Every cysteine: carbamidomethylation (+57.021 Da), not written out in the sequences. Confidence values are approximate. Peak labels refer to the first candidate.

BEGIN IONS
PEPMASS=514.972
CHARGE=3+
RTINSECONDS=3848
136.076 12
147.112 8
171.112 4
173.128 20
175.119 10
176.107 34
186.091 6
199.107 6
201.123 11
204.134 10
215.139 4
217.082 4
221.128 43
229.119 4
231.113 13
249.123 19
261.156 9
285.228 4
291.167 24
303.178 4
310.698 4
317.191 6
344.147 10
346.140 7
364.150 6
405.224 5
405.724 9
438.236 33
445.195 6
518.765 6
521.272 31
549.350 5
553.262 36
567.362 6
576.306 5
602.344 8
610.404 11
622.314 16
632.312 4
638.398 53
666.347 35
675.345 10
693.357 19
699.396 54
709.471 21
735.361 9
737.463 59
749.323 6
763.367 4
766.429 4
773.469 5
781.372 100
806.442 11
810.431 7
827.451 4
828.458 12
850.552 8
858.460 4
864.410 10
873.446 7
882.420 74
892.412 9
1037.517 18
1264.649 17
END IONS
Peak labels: immonium Y at 136.08, y1 at 147.11, b3-H2O^2 at 175.12, y2 at 261.16, b6-H2O^2 at 310.70, y4 at 521.27, b5-H2O at 549.35, b5 at 567.36, a6 at 610.40, y5 at 622.31, b6 at 638.40, y6-H2O at 675.35, y6 at 693.36, a7 at 709.47, b7 at 737.46, y7 at 806.44, b8 at 850.55
Putative peptide: LRPVTAVIATPYNK [99%]
Mods: none
Monoisotopic mass: 1541.8930 Da
Source protein: Beta-glucuronidase (g.39279, A0A1B6FKQ2)
Order not shown by the fragments: L1-T5, P11-Y12
Likely interfering peptide: FTDIDFSGK/2 at m/z 515.25, with y2 at 204.13, b2 at 249.12, y3 at 291.17, b3 at 364.15, y4 at 438.24, y5 at 553.26, y6 at 666.35, y7 at 781.37, y8 at 882.42

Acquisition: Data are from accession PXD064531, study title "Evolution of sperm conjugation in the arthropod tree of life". The study traces how sperm conjugation evolved across arthropods and uses comparative proteomics of spermatostyles (sperm conjugate structures) from true bugs to test for molecular convergence with beetles. Spermatostyles pooled from several males were prepared in two replicate samples per species, each split into four gel slices. The sample: organism: Cuerna striata; material: spermatostyles (pooled from several males); extract: SDS-PAGE gel slice, in-gel tryptic digest; fraction: gel slice 2. The digest was prepared with trypsin. Measured on Orbitrap Fusion Lumos.